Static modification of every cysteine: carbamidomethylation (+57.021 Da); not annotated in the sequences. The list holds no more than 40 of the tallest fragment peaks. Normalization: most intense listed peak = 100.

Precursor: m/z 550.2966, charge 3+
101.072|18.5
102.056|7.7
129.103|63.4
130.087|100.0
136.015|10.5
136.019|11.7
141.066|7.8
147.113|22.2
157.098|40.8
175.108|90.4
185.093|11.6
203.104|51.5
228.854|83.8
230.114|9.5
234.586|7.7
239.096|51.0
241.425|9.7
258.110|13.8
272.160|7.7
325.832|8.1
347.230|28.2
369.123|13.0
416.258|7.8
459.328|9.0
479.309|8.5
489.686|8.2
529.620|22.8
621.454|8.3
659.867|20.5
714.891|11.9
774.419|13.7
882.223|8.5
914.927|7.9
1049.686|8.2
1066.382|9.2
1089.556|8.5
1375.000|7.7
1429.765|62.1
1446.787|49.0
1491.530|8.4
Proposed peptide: TTQEQLTKEKDTVK, very likely, 90%
Modified residues: none
Calculated monoisotopic mass: 1647.8679 Da
Matched intensity: 60%
Bonds covered: 5 of 13
Source protein: Ribosome-binding protein 1 (Rrbp1, Q99PL5)
Residues: 1571-1584
Species: Mus musculus
Measured neutral mass: 1647.868 Da
Order not shown by the fragments: E4-D11, T12-V13
Annotation: {"101.072": "imm. Q", "102.056": "imm. E", "129.103": "y1-H2O", "130.087": "y1-NH3", "147.113": "y1", "175.108": "a2", "185.093": "b2-H2O", "203.104": "b2", "230.114": "internal TQ", "258.110": "internal QE", "347.230": "y3", "659.867": "y11^2", "714.891": "y12-H2O^2", "774.419": "y13^2", "1429.765": "y12-NH3", "1446.787": "y12"}

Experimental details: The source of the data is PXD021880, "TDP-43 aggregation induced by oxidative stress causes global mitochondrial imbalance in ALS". In terms of species, the sample is from Mus musculus. The sample was digested using trypsin. Data acquired on Q Exactive HF. Charge deconvolution was applied to those fragments whose charge was readable.